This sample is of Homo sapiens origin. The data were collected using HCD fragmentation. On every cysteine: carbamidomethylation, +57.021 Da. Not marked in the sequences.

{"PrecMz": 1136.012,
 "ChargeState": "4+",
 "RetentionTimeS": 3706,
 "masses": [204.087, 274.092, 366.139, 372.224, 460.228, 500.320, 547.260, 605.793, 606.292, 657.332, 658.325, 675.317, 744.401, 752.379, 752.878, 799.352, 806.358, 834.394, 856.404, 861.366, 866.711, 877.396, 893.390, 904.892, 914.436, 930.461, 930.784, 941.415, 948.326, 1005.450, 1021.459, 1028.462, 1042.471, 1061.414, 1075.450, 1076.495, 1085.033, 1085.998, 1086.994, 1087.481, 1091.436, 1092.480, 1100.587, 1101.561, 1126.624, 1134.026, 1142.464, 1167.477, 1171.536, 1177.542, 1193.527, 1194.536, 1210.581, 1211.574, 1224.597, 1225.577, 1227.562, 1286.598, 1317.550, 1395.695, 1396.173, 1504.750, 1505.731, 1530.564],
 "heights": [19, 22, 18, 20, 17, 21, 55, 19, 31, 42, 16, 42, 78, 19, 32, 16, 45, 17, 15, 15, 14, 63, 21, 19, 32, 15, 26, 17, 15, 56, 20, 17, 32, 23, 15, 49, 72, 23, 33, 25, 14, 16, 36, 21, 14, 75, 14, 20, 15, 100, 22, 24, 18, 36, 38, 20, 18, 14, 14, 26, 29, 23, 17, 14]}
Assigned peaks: y4 (460.228), y5 +S (547.260), y6 +Q (675.317), y7 +M (806.358), y8 +A (877.396), y9 +Q (1005.450), y10 +A (1076.495), y11 +T (1177.542), y20-H2O 2+ (1075.450), b6-H2O (752.379)
Candidate sequences:
* VNREDRSKAEKADMEENEEISSDEEETNVTAQAMQSNNGR - 0.60
Neutral mass: 4540.019 Da